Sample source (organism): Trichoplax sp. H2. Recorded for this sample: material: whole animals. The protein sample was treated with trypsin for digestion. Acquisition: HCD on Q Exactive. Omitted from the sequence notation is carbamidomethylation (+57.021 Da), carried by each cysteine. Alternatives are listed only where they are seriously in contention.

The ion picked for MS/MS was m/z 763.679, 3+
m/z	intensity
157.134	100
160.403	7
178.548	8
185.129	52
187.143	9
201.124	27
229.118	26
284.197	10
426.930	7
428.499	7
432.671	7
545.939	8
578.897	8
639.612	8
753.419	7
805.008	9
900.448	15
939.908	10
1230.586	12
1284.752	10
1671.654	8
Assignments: a2 = 157.134, b2 = 185.129, internal IS = 201.124, internal VE = 229.118, b3 = 284.197, y7 = 900.448, y10 = 1230.586
Top candidate: AIVEADTDEDGCISFDEFKK
Confidence: low, 60%
Alternative assignments: another sequence or form (low, 40%)